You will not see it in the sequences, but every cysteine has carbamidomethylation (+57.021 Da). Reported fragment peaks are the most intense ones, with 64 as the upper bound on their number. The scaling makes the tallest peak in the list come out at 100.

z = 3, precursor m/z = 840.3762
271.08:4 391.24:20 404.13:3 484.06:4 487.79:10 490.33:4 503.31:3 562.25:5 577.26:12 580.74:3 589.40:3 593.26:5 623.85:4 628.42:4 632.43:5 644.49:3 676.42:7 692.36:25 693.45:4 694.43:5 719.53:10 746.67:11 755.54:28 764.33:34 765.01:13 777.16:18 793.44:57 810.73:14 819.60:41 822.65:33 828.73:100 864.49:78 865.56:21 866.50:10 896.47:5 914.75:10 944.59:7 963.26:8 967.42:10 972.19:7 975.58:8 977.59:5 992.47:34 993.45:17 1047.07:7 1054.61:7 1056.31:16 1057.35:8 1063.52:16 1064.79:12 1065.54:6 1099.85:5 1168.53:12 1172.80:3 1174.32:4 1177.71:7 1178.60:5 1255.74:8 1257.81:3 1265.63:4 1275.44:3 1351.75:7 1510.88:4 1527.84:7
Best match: ATSKDESFTSNSSNAQATDSVSER (secure)
PTMs: none
Elemental formula: C99H159N31O46
Monoisotopic mass: 2518.1055 Da
Bonds covered: 16 of 23
Precursor neutral mass: 2518.107 Da
Termini: one end was not made by the enzyme
Identified fragments: y3+ = 391.24, y4+ = 490.33, b5+ = 503.31, y5+ = 577.26, y11++ = 589.40, y12-H2O++ = 623.85, b12++ = 628.42, b6+ = 632.43, y13++ = 676.42, y6+ = 692.36, y6+ 13C = 693.45, b15-H2O++ = 755.54, b15++ = 764.33, y15++ = 777.16, y7+ = 793.44, b16-H2O++ = 819.60, b16++ = 828.73, y8+ = 864.49, y8+ 13C = 865.56, b18++ = 914.75, y18++ = 944.59, b9+ = 967.42, b19++ = 972.19, y9+ = 992.47, y9+ 13C = 993.45, b10+ = 1054.61, b21-H2O++ or b21-NH3++ = 1056.31, y10+ = 1063.52, b21++ = 1064.79, b11+ = 1168.53, y22++ = 1174.32, y11+ = 1177.71, y11+ 13C = 1178.60, b12+ = 1255.74, y13+ = 1351.75

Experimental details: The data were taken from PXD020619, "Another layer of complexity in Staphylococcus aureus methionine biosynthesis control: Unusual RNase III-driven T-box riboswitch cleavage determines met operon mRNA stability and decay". Material from Staphylococcus aureus subsp. aureus str. Newman was analysed. Conditions of this sample: strain: Newman; material: cells; medium: chemically defined medium without methionine; treatment: methionine addition after methionine deprivation; dose: 10 mM methionine. The digestion used trypsin. Low-resolution MS/MS; allow 0.5 m/z on fragment masses.